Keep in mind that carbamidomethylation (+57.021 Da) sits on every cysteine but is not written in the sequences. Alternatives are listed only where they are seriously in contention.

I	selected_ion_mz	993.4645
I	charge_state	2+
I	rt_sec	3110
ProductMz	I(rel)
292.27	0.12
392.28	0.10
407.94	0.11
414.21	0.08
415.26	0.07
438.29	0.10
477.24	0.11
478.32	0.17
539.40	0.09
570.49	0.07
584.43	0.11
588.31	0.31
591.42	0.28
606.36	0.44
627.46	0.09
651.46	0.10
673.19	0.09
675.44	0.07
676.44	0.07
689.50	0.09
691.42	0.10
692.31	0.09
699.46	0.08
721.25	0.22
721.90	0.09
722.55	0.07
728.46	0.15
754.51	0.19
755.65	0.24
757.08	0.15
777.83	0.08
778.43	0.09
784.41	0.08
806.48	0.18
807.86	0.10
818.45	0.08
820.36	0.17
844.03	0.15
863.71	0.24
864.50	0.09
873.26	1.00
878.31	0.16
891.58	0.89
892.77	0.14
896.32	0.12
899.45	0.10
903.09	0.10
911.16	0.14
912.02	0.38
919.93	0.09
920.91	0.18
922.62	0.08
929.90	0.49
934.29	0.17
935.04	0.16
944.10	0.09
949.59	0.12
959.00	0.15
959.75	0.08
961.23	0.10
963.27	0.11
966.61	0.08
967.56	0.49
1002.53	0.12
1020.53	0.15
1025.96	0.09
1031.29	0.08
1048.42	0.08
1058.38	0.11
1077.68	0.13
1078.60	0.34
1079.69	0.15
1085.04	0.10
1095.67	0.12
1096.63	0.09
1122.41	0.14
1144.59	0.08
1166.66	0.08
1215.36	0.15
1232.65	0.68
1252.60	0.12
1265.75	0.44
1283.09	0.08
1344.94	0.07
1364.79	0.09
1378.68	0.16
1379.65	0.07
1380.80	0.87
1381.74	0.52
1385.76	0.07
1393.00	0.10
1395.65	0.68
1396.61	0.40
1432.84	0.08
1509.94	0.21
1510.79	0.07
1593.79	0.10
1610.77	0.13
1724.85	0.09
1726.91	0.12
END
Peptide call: LKSFDYHQFVDETNDK
Confidence in the match: high, 99%
Mods: none
Theoretical neutral mass: 1984.9167 Da
Matched intensity: 49%
Bond coverage: 11 of 15
From protein: Apolipoprotein B-100 (APOB, P04114)
Protein positions: 2427-2442
Order taken from the database: L1-K2, S3-D5, D15-K16
Fragment matches:
477.24	y4+
606.36	y5+
967.56	y8+
1095.67	y9+
1232.65	y10+
1395.65	y11+
873.26	y14++
591.42	b5+
754.51	b6+
891.58	b7+
1166.66	b9+
1265.75	b10+
1380.80	b11+
1509.94	b12+
1610.77	b13+
1724.85	b14+
1078.60	y9-NH3+
1378.68	y11-NH3+
1002.53	b8-NH3+
1593.79	b13-NH3+
892.77	b7+ isotope
1079.69	y9-NH3+ isotope
1096.63	y9+ isotope
1379.65	y11-NH3+ isotope
1381.74	b11+ isotope
1396.61	y11+ isotope

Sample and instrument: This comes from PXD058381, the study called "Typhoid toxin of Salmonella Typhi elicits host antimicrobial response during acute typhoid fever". Material from Homo sapiens was analysed. Digestion was done with trypsin. Instrument = LTQ Orbitrap Elite; fragmentation = CID. MS2 resolution: low (0.5 m/z tolerance).